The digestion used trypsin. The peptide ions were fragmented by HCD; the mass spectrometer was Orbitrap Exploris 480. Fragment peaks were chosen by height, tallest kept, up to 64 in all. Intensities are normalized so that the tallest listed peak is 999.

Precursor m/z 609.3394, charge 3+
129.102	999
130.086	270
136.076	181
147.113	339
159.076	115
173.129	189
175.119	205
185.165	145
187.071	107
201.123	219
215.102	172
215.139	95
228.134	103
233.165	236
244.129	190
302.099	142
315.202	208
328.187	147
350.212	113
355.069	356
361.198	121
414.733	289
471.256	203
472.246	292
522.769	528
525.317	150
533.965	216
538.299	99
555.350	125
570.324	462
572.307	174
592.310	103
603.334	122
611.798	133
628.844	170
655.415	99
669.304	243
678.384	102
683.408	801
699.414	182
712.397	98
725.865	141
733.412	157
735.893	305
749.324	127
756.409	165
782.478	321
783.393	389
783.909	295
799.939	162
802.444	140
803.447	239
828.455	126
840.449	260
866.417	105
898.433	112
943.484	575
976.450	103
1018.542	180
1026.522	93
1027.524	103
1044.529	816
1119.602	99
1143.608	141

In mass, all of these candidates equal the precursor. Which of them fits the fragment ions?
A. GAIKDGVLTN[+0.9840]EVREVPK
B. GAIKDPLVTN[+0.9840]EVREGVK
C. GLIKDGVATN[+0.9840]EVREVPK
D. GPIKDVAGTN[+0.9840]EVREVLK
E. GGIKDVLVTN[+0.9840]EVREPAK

Choice E (GGIKDVLVTN[+0.9840]EVREPAK). The number of matched b and y ions is 2 for A, 2 for B, 6 for C, 3 for D and 23 for E.

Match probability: 99%
Assignments:
* 147.11 = y(1)
* 315.20 = y(3)
* 699.41 = y(6)
* 350.21 = y(6)^2
* 828.46 = y(7)
* 414.73 = y(7)^2
* 943.48 = y(8)
* 472.25 = y(8)^2
* 1044.53 = y(9)
* 522.77 = y(9)^2
* 1143.61 = y(10)
* 572.31 = y(10)^2
* 628.84 = y(11)^2
* 678.38 = y(12)^2
* 735.89 = y(13)^2
* 799.94 = y(14)^2
* 228.13 = b(3)
* 471.26 = b(5)
* 570.32 = b(6)
* 683.41 = b(7)
* 782.48 = b(8)
* 756.41 = b(14)^2
* 840.45 = b(16)^2
* 129.10 = y(1)-18
* 130.09 = y(1)-17
* 201.12 = y(2)-17
* 1026.52 = y(9)-18
* 655.42 = a(7)
* 603.33 = p-18^3
* 215.10 = internal DV
* 244.13 = internal KD
* 328.19 = internal DVL
* 1027.52 = y(9)-18 13C